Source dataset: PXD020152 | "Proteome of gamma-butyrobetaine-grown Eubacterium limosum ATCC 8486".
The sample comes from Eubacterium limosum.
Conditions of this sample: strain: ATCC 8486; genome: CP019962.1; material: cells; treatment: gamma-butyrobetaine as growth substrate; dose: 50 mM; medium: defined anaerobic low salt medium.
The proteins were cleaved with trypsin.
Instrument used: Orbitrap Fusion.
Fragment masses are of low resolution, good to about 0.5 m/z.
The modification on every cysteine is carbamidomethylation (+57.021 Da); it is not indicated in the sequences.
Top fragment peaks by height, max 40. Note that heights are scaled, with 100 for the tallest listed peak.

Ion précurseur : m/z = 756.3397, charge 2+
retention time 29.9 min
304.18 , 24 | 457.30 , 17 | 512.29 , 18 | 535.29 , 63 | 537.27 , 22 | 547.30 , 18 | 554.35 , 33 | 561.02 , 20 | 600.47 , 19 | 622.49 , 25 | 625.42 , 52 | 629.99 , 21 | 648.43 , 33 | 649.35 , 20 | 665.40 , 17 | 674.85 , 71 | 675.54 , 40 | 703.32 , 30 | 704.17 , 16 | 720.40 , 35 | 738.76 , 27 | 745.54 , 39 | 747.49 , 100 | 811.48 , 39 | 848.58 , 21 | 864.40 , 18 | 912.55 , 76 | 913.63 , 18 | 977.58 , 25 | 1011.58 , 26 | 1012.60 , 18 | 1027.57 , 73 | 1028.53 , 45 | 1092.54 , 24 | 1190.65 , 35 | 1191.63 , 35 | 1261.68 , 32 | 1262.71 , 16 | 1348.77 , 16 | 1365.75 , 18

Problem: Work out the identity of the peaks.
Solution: 535.29 (y4), 648.43 (y5), 811.48 (y6), 912.55 (y7), 1027.57 (y8), 1190.65 (y9), 1261.68 (y10), 1348.77 (y11), 674.85 (y11^2), 600.47 (b5), 864.40 (b7), 977.58 (b8), 1092.54 (b9), 1365.75 (b11), 622.49 (y10-H2O^2), 304.18 (b3-H2O), 457.30 (a4), 747.49 (precursor-H2O^2), 913.63 (y7 M+1), 1028.53 (y8 M+1), 1262.71 (y10 M+1)

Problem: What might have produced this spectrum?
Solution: YSAYDTYIDCIK
Assignment confidence: secure, 99%

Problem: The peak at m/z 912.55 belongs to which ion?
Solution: That peak, m/z 912.55, is y7: the last 7 residues (TYIDCIK), charge 1+.